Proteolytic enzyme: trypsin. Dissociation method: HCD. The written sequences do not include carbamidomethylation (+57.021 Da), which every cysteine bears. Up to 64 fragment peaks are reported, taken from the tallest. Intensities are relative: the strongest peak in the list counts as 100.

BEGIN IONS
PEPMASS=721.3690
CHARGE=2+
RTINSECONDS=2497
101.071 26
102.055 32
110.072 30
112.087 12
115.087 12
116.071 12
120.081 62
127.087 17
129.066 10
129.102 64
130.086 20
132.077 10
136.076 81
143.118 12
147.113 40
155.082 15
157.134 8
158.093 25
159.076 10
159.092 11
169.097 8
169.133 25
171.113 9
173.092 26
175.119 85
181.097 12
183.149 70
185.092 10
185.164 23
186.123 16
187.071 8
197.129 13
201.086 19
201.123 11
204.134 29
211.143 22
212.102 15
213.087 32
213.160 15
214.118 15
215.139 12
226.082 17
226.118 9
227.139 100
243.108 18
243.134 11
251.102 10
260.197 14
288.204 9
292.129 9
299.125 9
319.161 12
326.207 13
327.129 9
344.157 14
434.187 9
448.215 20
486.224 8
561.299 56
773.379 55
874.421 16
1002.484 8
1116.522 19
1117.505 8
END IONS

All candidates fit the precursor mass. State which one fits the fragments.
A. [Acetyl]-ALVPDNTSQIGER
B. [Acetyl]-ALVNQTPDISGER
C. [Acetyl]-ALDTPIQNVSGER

Final answer: B, [Acetyl]-ALVNQTPDISGER.

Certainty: 0.99
Explained peaks: 175.119 -> y1 | 448.215 -> y4 | 561.299 -> y5 | 773.379 -> y7 | 874.421 -> y8 | 1002.484 -> y9 | 1116.522 -> y10 | 227.139 -> b2 | 326.207 -> b3 | 158.093 -> y1-NH3 | 344.157 -> y3-NH3 | 101.071 -> imm. Q | 102.055 -> imm. E | 112.087 -> imm. R-NH3